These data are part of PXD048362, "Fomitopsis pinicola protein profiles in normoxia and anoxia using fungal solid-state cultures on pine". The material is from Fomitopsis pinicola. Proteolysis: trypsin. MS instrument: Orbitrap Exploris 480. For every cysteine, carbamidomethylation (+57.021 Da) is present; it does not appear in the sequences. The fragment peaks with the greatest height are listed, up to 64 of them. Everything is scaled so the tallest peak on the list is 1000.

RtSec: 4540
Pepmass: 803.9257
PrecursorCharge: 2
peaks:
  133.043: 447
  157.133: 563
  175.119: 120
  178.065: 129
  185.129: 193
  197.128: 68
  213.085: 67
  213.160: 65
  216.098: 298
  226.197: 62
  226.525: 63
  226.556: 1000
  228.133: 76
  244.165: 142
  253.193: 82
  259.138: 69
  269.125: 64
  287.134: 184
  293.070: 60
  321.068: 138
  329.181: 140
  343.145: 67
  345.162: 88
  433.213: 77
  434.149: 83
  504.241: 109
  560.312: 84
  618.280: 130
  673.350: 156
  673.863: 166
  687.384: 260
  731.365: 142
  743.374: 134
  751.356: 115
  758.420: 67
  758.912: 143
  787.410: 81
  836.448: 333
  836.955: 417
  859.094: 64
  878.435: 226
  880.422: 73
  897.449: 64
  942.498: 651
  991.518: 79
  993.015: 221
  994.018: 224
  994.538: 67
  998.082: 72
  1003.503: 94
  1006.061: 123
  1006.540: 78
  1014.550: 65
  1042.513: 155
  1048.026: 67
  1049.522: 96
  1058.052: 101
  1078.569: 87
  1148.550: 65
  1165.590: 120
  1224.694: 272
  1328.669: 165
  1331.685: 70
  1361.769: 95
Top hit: IASGLSSIFLNANDGK (confident, 99%)
Molecular formula: C70H115N19O24
Calculated monoisotopic mass: 1605.8362 Da
Matched intensity: 24%
Cleavages seen: 10 of 15
Ions assigned:
433.213 → y4
504.241 → y5
618.280 → y6
731.365 → y7
878.435 → y8
991.518 → y9
1078.569 → y10
1165.590 → y11
185.129 → b2
329.181 → b4
1148.550 → y11-NH3
157.133 → a2
244.165 → a3
216.098 → int. ASG